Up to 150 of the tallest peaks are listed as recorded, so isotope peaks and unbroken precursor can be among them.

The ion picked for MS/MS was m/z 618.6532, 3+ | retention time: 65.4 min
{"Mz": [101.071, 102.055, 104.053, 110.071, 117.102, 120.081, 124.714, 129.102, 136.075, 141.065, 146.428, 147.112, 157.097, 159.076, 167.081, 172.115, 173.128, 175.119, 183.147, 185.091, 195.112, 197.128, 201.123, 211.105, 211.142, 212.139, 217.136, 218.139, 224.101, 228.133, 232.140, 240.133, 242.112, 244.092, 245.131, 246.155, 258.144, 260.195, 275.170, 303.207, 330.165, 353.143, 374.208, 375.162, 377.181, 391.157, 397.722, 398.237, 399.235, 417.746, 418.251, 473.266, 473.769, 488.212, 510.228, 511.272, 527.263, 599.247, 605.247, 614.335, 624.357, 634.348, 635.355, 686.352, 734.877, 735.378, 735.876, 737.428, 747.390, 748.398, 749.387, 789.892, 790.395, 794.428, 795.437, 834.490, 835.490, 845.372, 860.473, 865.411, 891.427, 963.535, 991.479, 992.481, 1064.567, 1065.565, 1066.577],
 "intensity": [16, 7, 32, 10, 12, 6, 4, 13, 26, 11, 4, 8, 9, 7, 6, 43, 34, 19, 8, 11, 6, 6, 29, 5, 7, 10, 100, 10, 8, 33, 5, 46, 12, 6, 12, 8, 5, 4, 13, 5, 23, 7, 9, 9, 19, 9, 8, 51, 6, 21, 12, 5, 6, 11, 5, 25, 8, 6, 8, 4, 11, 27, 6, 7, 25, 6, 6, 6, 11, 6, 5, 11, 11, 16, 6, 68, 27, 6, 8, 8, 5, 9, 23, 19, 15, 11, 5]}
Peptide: GTVQPSGYTEPLLHQAR, near certain
Calculated monoisotopic mass: 1852.9432 Da | Error: -2.9 ppm | Backbone bonds with an ion: 12 of 16 | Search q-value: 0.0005 | Observed mass: 1852.938 Da | Order not shown by the fragments: G1-T2, S6-Y8, P11-L12
Peaks accounted for: Q immonium 101.071, E immonium 102.055, H immonium 110.071, Y immonium 136.075, b2-H2O 141.065, b2 159.076, y1 175.119, int. PSG-H2O 224.101, b3-H2O 240.133, int. PSG 242.112, y2 246.155, b3 258.144, y3 374.208, y7 2+ 417.746, y7 2+ isotope 418.251, y8-H2O 2+ 473.266, y8-H2O 2+ isotope 473.769, y4 511.272, y5 624.357, y12 2+ 686.352, y13 2+ 734.877, y13 2+ isotope 735.378, y13 2+ 2nd isotope 735.876, y14-H2O 2+ 789.892, y14-NH3 2+ 790.395, y7 834.490, y7 isotope 835.490, b9 891.427, y8 963.535, y9 1064.567, y9 isotope 1065.565, y9 2nd isotope 1066.577

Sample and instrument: Enzyme used for proteolysis: trypsin. The instrument in this experiment was Q Exactive; ions were fragmented by HCD.